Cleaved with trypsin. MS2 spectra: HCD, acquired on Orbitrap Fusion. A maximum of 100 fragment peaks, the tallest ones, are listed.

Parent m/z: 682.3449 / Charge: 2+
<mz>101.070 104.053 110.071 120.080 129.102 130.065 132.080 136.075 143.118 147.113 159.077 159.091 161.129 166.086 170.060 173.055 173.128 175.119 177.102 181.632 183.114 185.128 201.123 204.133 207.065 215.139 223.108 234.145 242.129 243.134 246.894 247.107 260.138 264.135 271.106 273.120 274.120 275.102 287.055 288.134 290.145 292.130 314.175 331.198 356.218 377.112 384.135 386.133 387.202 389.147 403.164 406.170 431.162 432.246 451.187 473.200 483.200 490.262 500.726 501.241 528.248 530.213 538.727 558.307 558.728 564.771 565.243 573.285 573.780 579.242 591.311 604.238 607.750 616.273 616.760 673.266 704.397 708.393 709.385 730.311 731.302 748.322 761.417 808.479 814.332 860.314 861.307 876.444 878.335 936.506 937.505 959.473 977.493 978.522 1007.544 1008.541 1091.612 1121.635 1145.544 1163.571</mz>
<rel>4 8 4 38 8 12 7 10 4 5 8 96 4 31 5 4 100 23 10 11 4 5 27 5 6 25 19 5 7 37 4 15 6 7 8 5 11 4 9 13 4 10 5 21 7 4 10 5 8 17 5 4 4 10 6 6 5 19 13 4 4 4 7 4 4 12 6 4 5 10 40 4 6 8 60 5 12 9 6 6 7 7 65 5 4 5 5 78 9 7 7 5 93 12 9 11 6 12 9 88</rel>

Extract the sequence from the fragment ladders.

With m/z 682.3449 and charge 2+, the precursor has a neutral mass of 1362.675 Da.

y ions: C-terminus first, starting mass water plus a proton (19.018):
y1 175.119: +156.101 = R
y2 290.145: +115.026 = D
y4 490.262: +200.117 = a mass that would fit L/I + S, or T + V
y5 591.311: +101.049 = T
y6 704.397: +113.086 = L/I
y7 761.417: +57.020 = G
y8 876.444: +115.027 = D
y9 977.493: +101.049 = T
y10 1163.571: +186.078 = W
End of the y ladder to MH+: 200.11 = a mass that would fit L/I + S, or T + V

b series, reading in from the N-terminus, initial value a proton (1.007):
b2 201.123: +200.116 = a mass that would fit L/I + S, or T + V
b3 387.202: +186.079 = W

These singly charged ions give only part of the sequence: <200.116>WTDGLT<200.117>DR. Any L could be I.

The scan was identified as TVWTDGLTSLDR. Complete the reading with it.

200.116 = TV (calculated 200.116)
200.117 = SL (calculated 200.116)
Total: 1362.678 Da calculated, 1362.675 Da from the precursor.

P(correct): 99%
Peak annotations:
imm W 159.091
int(DG) 173.055
a2 173.128
y1 175.119
b2-H2O 183.114
b2 201.123
int(LT) 215.139
int(WT-CO) 260.138
y2-NH3 273.120
int(WT) 288.134
y2 290.145
b3 387.202
int(WTD) 403.164
y4 490.262
y10-H2O^2+ 573.285
y10-NH3^2+ 573.780
y5 591.311
y6 704.397
y7 761.417
y8 876.444
y9-H2O 959.473
y9 977.493
y10 1163.571